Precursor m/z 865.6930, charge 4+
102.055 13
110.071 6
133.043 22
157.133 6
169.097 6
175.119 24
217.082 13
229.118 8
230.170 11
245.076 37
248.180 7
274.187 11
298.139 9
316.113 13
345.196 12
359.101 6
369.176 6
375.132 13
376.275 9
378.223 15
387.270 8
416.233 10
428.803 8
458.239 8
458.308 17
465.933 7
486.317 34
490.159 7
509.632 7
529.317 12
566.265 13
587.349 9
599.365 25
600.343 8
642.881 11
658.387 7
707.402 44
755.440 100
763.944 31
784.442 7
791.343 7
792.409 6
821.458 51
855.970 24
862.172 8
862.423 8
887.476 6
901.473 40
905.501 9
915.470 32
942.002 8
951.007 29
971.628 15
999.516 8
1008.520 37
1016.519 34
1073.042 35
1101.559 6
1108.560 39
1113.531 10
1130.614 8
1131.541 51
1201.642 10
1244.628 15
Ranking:
  (+229.16)-AVVK(+229.16)DPESELDC(+57.02)VDEAIDTC(+57.02)PAEAIVR - very strong
Modified residues: a TMT 6/10/11-plex tag on the N-terminus, a TMT 6/10/11-plex tag on K4, carbamidomethylation on C12 and carbamidomethylation on C20
Theoretical neutral mass: 3458.7315 Da
Error: +3.3 ppm
Bond coverage: 22 of 26
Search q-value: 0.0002
From protein: Ferredoxin (DQK91_01025, A0A6P1ZMH9)
Organism: Oceanidesulfovibrio marinus
Observed mass: 3458.743 Da
Residues the ladder does not order: A1-K4, P6-E7
Peak labels: y7 at 755.440 | y10 at 1131.541 | b11^2 at 821.458 | b9^2 at 707.402 | b12^2 at 901.473 | b16^2 at 1108.560 | b14^2 at 1008.520 | int. DE at 245.076 | b15^2 at 1073.042 | b5^2 at 486.317 | y9 at 1016.519 | y8 at 915.470 | b10^2 at 763.944 | b13^2 at 951.007 | b7^2 at 599.365 | y1 at 175.119 | imm C(cam) at 133.043 | y4 at 458.308 | b5 at 971.628 | y7^2 at 378.223 | y11 at 1244.628 | int. DC(+57.02)V at 375.132 | int. DEA at 316.113 | int. ES at 217.082 | imm E at 102.055 | y2 at 274.187 | intact tag at 230.170 | b8^2 at 642.881 | y10-H2O at 1113.531 | y5 at 587.349 | int. PAE at 298.139 | b13-H2O^2 at 942.002 | y8^2 at 458.239 | b4^2 at 428.803 | y3 at 387.270 | b14-H2O^2 at 999.516 | int. LD at 229.118 | int. DC(+57.02)VD at 490.159 | y6 at 658.387 | int. PA at 169.097 | int. PAEA at 369.176

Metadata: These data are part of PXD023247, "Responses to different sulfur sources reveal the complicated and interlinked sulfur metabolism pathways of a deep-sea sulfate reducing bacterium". Derived from Oceanidesulfovibrio marinus. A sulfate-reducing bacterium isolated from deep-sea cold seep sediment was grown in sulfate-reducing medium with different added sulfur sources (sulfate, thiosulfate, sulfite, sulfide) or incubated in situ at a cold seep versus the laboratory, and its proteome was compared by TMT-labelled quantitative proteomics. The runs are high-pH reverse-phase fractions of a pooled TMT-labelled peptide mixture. Sample conditions: run type: fraction series; strain: CS1; material: cells. For digestion, trypsin was used. Setup: Q Exactive Plus, HCD.